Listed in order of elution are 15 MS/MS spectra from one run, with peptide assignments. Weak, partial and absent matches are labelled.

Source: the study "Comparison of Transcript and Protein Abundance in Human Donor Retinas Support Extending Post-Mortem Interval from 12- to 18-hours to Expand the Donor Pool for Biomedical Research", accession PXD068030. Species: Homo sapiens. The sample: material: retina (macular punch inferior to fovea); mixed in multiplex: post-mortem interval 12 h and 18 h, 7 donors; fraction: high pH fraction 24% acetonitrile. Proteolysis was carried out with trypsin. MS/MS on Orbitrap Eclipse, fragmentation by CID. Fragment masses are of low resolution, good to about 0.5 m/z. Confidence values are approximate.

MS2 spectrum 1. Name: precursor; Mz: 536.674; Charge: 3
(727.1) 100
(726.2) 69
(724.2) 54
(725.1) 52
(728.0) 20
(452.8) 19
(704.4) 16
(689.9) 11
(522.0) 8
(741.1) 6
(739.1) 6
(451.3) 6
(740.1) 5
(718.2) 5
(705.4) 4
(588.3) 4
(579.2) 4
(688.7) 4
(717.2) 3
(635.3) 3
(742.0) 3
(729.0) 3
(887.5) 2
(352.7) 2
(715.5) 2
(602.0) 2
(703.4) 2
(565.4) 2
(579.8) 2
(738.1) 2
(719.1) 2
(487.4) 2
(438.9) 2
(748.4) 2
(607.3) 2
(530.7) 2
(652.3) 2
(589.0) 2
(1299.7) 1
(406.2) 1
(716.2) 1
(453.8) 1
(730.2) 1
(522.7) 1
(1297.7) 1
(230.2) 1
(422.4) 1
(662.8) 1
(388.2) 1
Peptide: [TMTpro]-TQTLRPGVK[TMTpro] (confidence 90%)
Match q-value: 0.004
Interpreted peaks:
- 352.7: y4(2+)
- 451.3: y1
- 452.8: b5(2+)
- 579.2: b8(2+)
- 602.0: y8(2+)
- 635.3: b3
- 704.4: y4
- 705.4: y4 isotope
- 748.4: b4
- 887.5: b5-17

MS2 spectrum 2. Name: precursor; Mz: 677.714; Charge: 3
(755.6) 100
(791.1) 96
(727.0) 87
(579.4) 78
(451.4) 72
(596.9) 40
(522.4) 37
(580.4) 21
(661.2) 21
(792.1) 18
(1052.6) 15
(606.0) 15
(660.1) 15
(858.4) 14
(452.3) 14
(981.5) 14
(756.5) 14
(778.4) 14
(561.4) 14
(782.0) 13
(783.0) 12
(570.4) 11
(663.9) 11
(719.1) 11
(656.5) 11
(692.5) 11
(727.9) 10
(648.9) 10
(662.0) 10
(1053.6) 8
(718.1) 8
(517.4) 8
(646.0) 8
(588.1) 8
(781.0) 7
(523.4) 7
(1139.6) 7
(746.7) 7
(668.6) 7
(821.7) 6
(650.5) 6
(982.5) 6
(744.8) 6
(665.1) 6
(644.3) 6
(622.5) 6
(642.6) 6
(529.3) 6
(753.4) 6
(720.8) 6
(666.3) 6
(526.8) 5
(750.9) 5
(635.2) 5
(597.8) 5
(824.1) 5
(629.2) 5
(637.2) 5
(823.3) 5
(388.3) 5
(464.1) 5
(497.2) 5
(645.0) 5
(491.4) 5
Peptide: [TMTpro]-LVADN[Deamidated]YASAELGAK[TMTpro] (confidence 95%)
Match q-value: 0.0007
Interpreted peaks:
- 451.4: y1
- 452.3: y1 isotope
- 517.4: b2
- 522.4: y2
- 523.4: y2 isotope
- 526.8: b7(2+)
- 561.4: y3-18 or b8-18(2+)
- 570.4: b8(2+) or b3-18
- 579.4: y3
- 580.4: y3 isotope
- 596.9: b9-18(2+)
- 606.0: b9(2+)
- 692.5: y4
- 718.1: b11-18(2+)
- 727.0: b11(2+)
- 755.6: b12(2+)
- 782.0: b13-18(2+)
- 791.1: b13(2+)
- 981.5: b6
- 982.5: b6 isotope
- 1052.6: b7
- 1053.6: b7 isotope
- 1139.6: b8

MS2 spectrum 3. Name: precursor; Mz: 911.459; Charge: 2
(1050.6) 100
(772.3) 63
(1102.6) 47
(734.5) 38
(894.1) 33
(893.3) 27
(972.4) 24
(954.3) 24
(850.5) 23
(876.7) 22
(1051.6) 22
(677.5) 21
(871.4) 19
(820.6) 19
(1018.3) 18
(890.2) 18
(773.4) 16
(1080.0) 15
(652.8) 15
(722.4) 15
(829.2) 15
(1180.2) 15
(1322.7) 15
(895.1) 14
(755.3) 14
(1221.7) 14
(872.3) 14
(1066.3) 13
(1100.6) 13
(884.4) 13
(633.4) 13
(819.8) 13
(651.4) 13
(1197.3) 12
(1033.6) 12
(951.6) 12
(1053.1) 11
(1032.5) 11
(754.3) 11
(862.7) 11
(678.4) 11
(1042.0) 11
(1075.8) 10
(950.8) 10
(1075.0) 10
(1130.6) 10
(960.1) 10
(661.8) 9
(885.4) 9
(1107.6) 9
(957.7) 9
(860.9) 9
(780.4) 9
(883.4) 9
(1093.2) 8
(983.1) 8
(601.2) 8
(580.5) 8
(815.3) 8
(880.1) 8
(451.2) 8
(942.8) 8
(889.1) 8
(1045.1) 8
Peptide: [TMTpro]-QFAAQTVGNTYGNF (confidence 99%)
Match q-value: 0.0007
Interpreted peaks:
- 580.5: b2
- 601.2: y5
- 633.4: b3-18
- 651.4: b3
- 722.4: b4
- 754.3: y7-18
- 755.3: y7-17
- 772.3: y7
- 773.4: y7 isotope
- 850.5: b5
- 871.4: y8
- 872.3: y8 isotope
- 951.6: b6
- 972.4: y9
- 1033.6: b7-17
- 1050.6: b7
- 1051.6: b7 isotope
- 1100.6: y10
- 1107.6: b8
- 1221.7: b9
- 1322.7: b10

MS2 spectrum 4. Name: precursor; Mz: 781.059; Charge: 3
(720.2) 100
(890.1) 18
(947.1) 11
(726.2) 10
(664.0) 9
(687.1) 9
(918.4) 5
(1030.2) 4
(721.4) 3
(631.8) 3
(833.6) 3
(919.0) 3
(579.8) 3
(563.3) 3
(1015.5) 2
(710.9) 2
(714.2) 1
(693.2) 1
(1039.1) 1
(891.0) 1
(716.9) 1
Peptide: [TMTpro]-THTC[Carbamidomethyl]PPC[Carbamidomethyl]PAPELLGGPSVF (confidence 90%)
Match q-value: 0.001
Interpreted peaks:
- 563.3: y6
- 579.8: b7(2+)
- 664.0: b9(2+)
- 833.6: b12(2+)
- 890.1: b13(2+)
- 947.1: b15(2+)
- 1015.5: y10
- 1030.2: b17-18(2+)

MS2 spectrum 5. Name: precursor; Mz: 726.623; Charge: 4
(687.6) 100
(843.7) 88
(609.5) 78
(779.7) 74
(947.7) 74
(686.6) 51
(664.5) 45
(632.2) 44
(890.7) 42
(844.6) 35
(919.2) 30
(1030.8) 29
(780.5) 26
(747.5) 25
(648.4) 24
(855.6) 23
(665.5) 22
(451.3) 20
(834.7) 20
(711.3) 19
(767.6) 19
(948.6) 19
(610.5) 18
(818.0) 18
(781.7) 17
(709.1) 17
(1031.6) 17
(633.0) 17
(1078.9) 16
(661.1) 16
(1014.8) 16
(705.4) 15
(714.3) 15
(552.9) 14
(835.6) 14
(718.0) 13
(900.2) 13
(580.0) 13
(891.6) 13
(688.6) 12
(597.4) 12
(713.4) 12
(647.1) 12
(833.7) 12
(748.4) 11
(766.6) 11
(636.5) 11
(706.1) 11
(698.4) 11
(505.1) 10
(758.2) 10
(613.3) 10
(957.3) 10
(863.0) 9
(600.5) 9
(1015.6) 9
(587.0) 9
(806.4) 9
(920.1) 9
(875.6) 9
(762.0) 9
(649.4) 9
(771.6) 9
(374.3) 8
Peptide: [TMTpro]-ETLVQDNIQWPTGLAVDYHNER picked at isotope +1 (confidence 99%)
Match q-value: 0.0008
Interpreted peaks:
- 609.5: b8(2+)
- 648.4: b3
- 649.4: b3 isotope
- 686.6: y12(2+)
- 747.5: b4
- 748.4: b4 isotope
- 779.7: y13(2+)
- 843.7: y14(2+)
- 875.6: b5
- 900.2: y15(2+)
- 957.3: y16(2+)
- 1014.8: y17(2+)
- 1078.9: y18(2+)

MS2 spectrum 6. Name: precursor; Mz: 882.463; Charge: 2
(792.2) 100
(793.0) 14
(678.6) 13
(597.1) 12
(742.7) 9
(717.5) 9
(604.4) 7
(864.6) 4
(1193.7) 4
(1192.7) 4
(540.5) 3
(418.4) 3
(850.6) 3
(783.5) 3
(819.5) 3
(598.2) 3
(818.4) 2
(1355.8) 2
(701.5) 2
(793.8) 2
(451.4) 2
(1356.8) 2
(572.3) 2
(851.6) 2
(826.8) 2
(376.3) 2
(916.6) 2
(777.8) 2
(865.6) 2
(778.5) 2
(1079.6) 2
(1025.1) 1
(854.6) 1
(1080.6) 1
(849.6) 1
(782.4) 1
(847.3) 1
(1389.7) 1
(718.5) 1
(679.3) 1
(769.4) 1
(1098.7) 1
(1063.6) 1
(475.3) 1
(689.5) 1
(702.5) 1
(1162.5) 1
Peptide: [TMTpro]-APEVSQYIYQVY (confidence 90%)
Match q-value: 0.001
Interpreted peaks:
- 701.5: b4
- 702.5: b4 isotope
- 1192.7: b8
- 1355.8: b9
- 1356.8: b9 isotope

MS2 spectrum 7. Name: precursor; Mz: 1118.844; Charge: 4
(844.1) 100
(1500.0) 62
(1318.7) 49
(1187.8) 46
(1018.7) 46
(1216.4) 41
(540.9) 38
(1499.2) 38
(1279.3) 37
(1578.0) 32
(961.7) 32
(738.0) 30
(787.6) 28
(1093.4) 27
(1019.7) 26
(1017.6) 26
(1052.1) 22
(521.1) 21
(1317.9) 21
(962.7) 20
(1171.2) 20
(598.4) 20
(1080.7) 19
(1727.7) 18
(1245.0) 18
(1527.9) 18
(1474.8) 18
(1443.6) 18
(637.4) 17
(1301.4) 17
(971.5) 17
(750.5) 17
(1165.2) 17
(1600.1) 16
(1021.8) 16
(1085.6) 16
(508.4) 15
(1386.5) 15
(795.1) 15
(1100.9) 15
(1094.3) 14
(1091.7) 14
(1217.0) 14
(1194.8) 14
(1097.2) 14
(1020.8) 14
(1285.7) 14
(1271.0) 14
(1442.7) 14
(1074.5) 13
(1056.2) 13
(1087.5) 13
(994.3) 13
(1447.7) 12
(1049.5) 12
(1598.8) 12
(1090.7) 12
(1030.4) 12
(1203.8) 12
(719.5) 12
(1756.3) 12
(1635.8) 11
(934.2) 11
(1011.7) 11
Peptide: [TMTpro]-EDK[TMTpro]VPGPLEIPSGMEDAGPGADIIGVN[Deamidated]GQGPNLEGK[TMTpro] picked at isotope +1 (confidence 90%)
Interpreted peaks:
- 508.4: y2
- 540.9: b4(2+)
- 637.4: y3
- 738.0: y12(2+)
- 750.5: y4
- 787.6: b9(2+)
- 844.1: b10(2+)
- 961.7: y6
- 962.7: y6 isotope
- 1018.7: y7
- 1019.7: y7 isotope
- 1030.4: b14(2+)
- 1049.5: y19(2+)
- 1080.7: b4
- 1187.8: b17(2+)
- 1203.8: y9
- 1216.4: b18(2+)
- 1301.4: y24(2+)
- 1318.7: y10
- 1386.5: b22(2+)
- 1442.7: b23(2+)
- 1474.8: y12
- 1499.2: b24(2+)
- 1527.9: b25(2+)
- 1727.7: b29(2+)
- 1756.3: b30(2+)

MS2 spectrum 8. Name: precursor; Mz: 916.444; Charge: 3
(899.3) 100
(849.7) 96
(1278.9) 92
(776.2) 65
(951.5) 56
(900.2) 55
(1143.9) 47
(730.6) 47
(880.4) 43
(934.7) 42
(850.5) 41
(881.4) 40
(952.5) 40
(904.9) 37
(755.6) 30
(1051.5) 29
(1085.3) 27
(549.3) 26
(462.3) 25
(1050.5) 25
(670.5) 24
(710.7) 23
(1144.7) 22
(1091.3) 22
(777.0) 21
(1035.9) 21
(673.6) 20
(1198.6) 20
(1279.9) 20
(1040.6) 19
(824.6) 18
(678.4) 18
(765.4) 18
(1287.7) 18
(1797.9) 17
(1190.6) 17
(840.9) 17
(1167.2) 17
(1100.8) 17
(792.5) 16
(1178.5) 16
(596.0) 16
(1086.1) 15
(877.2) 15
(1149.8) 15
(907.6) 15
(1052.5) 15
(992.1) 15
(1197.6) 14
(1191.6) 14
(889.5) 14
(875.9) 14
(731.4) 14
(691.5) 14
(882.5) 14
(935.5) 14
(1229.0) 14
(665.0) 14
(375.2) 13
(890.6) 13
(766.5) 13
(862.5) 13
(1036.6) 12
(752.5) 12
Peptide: [TMTpro]-SLASEDPWSC[Carbamidomethyl]LFVADSESSTVR (confidence 99%)
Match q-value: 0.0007
Interpreted peaks:
- 375.2: y3
- 462.3: y4
- 549.3: y5
- 678.4: y6
- 765.4: y7
- 776.2: b11(2+)
- 792.5: b5
- 849.7: b12(2+)
- 880.4: y8
- 889.5: b6-18
- 899.3: b13(2+)
- 907.6: b6
- 934.7: b14(2+)
- 951.5: y9
- 952.5: y9 isotope
- 992.1: b15(2+)
- 1035.9: b16(2+)
- 1050.5: y10
- 1143.9: b18(2+)
- 1190.6: b8
- 1191.6: b8 isotope
- 1197.6: y11

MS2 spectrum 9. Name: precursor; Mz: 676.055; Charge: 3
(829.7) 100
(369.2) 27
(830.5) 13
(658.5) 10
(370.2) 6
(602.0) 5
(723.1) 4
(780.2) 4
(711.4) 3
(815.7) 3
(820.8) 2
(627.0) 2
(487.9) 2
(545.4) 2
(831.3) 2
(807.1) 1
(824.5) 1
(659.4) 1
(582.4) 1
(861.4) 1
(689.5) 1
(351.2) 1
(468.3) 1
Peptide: [TMTpro]-SVVVN[Deamidated]GIDLLENVPPR (confidence 85%)
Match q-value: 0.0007
Interpreted peaks:
- 369.2: y3
- 370.2: y3 isotope
- 602.0: b9(2+)
- 658.5: b10(2+)
- 711.4: y6
- 723.1: b11(2+)
- 780.2: b12(2+)
- 829.7: b13(2+)

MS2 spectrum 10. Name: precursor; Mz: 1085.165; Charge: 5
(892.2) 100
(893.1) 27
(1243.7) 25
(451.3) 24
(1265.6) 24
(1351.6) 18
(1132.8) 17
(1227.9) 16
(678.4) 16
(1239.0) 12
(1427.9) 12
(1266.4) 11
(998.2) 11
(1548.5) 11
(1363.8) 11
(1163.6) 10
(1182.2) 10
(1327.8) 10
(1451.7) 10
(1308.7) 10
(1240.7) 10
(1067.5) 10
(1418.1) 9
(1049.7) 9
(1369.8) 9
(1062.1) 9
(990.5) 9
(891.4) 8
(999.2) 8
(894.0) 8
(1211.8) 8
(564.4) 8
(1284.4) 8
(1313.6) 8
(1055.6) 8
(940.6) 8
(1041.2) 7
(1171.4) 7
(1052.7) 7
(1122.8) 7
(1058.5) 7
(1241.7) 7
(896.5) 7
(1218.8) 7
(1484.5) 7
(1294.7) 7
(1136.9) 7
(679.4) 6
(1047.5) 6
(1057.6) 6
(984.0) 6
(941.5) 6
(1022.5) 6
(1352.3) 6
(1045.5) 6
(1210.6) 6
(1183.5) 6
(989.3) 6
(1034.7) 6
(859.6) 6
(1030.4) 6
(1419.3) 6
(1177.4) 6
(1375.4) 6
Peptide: [TMTpro]-YQGLQQQEAK[TMTpro]PDGLVTDSSAELQSLEQQLEEAQTEN[Deamidated]FNIK[TMTpro] picked at isotope +1 (confidence 40%); [TMTpro]-YQGLQQQEAK[TMTpro]PDGLVTDSSAELQSLEQQLEEAQTENFN[Deamidated]IK[TMTpro] picked at isotope +1 (confidence 30%); [TMTpro]-YQGLQQQEAK[TMTpro]PDGLVTDSSAELQSLEQQLEEAQTENFNIK[TMTpro] picked at isotope +2 (confidence 5%); [TMTpro]-YQGLQQQEAK[TMTpro]PDGLVTDSSAELQSLEQQLEEAQ[Deamidated]TENFNIK[TMTpro] picked at isotope +1 (confidence 5%)
Deamidation and a 13C precursor both add about 1 Da.
Interpreted peaks (best match):
- 451.3: y1
- 564.4: y2
- 678.4: y3
- 679.4: y3 isotope
- 892.2: b10(2+)
- 998.2: b12(2+)
- 1022.5: b6
- 1132.8: b15(2+)
- 1163.6: y17(2+)
- 1227.9: y18(2+)
- 1240.7: b17(2+)
- 1327.8: b19(2+)
- 1369.8: y9
- 1427.9: y22(2+) or b21(2+)
- 1484.5: b22(2+)
- 1548.5: b23(2+)

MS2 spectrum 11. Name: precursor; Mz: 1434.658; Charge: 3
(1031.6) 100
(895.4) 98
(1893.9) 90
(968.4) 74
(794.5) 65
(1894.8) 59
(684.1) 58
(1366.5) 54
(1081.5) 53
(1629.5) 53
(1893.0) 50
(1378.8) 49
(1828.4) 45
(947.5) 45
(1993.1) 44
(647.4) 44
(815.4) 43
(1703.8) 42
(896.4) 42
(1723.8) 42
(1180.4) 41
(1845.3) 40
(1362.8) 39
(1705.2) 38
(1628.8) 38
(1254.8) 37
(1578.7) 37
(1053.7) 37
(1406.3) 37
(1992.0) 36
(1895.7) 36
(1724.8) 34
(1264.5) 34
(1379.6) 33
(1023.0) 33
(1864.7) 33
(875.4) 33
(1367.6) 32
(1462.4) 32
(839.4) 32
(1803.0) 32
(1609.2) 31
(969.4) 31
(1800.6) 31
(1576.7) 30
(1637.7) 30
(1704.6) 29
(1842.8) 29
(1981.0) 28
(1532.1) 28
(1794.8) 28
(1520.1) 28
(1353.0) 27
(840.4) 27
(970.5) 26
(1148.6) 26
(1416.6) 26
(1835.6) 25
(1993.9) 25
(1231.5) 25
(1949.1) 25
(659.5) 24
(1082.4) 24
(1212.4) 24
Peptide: [TMTpro]-GWVFTPGVDDAESEC[Carbamidomethyl]GLDNFGDFDWVIENHGVEQR picked at isotope +1 (confidence 85%)
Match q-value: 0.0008
Interpreted peaks:
- 647.4: b3
- 794.5: b4
- 839.4: y7
- 895.4: b5
- 896.4: b5 isotope
- 968.4: y8
- 969.4: y8 isotope
- 1031.6: y17(2+)
- 1081.5: y9
- 1082.4: y9 isotope
- 1148.6: b8
- 1353.0: y23-18(2+)
- 1366.5: y11
- 1367.6: y11 isotope
- 1378.8: b10
- 1379.6: b10 isotope
- 1462.4: y25(2+)
- 1520.1: y26(2+)
- 1578.7: b12
- 1628.8: y13
- 1637.7: a13
- 1703.8: y30(2+)
- 1794.8: b14

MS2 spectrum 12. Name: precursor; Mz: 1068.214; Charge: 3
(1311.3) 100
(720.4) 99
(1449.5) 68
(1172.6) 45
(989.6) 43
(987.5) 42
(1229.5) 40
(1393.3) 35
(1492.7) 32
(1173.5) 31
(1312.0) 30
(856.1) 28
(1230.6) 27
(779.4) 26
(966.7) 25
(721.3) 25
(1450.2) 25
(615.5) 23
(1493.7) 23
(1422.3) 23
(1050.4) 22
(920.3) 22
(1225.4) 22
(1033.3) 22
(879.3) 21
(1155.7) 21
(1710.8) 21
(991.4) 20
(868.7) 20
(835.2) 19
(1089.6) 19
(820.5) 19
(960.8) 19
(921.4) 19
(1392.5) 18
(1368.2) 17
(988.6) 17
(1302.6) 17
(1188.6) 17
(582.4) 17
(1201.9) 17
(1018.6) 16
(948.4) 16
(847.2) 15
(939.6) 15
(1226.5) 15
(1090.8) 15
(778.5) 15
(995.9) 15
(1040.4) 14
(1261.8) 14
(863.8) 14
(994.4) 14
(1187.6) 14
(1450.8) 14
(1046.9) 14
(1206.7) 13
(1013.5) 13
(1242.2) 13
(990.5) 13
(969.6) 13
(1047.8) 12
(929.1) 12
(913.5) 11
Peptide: [TMTpro]-LGGGMPGLGQGPPTDAPAVDTAEQVYISSL (confidence 60%)
Interpreted peaks:
- 582.4: y5
- 720.4: b5
- 721.3: b5 isotope
- 820.5: b15(2+)
- 856.1: b16(2+)
- 969.6: b8-18
- 987.5: b8
- 988.6: b8 isotope
- 989.6: b19(2+)
- 991.4: y9-18
- 1046.9: b20(2+)
- 1172.6: b10
- 1173.5: b10 isotope
- 1188.6: b23-18(2+)
- 1225.4: y11
- 1226.5: y11 isotope
- 1229.5: b11
- 1230.6: b11 isotope
- 1261.8: b24(2+)
- 1311.3: b25(2+)
- 1449.5: b27(2+)
- 1492.7: y14
- 1493.7: y14 isotope
- 1710.8: b16

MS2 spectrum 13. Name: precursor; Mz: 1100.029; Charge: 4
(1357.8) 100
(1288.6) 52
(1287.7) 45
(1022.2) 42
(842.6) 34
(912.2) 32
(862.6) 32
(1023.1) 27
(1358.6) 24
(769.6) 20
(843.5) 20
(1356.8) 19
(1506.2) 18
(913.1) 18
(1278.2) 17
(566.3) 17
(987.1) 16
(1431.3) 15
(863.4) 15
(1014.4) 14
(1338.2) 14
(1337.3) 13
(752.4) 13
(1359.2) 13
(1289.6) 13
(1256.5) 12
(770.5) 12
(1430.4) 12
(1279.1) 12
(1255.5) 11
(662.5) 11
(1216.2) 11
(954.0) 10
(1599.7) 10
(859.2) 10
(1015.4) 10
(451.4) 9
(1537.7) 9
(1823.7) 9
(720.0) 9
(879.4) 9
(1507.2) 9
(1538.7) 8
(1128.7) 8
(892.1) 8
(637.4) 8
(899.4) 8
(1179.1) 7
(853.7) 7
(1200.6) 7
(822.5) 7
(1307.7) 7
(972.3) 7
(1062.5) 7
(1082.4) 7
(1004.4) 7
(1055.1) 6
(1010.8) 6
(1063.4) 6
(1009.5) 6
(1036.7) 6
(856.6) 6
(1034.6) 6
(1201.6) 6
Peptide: [TMTpro]-VFDGVDASDIDVWVPEPDHSEVPAEWWDFDADK[TMTpro] picked at isotope +1 (confidence 90%)
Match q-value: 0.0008
Interpreted peaks:
- 451.4: y1
- 566.3: y2
- 637.4: y3
- 662.5: b10(2+)
- 720.0: b11(2+)
- 752.4: y4
- 769.6: b12(2+)
- 822.5: b5
- 842.6: y11(2+)
- 862.6: b13(2+)
- 892.1: y12(2+) or y20(3+)
- 899.4: y5
- 912.2: b14(2+)
- 954.0: y21(3+)
- 987.1: y22(3+)
- 1014.4: y6
- 1015.4: y6 isotope
- 1200.6: y7
- 1201.6: y7 isotope
- 1287.7: y19(2+)
- 1307.7: b21(2+)
- 1337.3: y20(2+)
- 1430.4: y21(2+)
- 1537.7: b12
- 1538.7: b12 isotope

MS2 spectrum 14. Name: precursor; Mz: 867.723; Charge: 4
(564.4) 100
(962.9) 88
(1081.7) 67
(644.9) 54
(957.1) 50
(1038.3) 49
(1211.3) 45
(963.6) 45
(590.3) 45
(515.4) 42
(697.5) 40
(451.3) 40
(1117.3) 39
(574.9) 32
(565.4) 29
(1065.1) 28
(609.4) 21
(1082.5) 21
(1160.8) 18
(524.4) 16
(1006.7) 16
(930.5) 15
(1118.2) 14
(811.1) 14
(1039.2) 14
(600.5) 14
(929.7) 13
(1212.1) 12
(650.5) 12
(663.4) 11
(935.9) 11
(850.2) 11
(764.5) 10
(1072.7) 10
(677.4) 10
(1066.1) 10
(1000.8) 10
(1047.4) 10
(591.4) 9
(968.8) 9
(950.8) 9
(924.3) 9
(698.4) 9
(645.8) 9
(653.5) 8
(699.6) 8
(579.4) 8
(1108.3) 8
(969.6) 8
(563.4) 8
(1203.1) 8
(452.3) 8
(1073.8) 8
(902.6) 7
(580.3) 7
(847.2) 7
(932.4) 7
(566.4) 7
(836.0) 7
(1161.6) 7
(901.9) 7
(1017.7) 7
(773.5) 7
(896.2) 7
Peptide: [TMTpro]-GEVPC[Carbamidomethyl]TVTSASPLEEATLSELK[Succinyl]TVLK[TMTpro] (confidence 30%)
Interpreted peaks:
- 451.3: y1
- 452.3: y1 isotope
- 564.4: y2
- 565.4: y2 isotope
- 590.3: b3
- 591.4: b3 isotope
- 663.4: y3
- 764.5: y4
- 847.2: b5
- 930.5: b6-18
- 1017.7: b17(2+)
- 1038.3: y15(2+)
- 1047.4: b7
- 1065.1: b18-18(2+)
- 1081.7: y16(2+)
- 1117.3: y17(2+)
- 1160.8: y18(2+)
- 1211.3: y19(2+)

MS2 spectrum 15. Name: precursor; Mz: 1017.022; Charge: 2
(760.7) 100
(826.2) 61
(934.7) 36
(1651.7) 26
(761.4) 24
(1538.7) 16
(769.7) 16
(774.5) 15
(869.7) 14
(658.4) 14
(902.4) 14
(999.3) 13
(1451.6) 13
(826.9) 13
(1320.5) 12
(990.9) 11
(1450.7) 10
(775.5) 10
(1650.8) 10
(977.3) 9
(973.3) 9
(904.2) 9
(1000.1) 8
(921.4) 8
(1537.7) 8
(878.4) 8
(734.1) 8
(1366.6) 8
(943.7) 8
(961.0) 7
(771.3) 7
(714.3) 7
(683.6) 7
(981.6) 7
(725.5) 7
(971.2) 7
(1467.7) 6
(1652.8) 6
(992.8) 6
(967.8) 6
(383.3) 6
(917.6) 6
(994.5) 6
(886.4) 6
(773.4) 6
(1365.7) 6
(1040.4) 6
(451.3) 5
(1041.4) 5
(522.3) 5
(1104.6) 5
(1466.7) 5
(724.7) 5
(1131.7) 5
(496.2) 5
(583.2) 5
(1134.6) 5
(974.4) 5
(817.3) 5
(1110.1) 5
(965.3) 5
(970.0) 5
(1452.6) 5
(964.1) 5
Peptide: [TMTpro]-SLLGVFEEDATAISNY (confidence 85%)
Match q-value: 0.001
Interpreted peaks:
- 383.3: y3
- 496.2: y4
- 658.4: b4-17
- 774.5: b5
- 921.4: b6
- 965.3: y9-18
- 1365.7: b10
- 1466.7: b11
- 1537.7: b12
- 1650.8: b13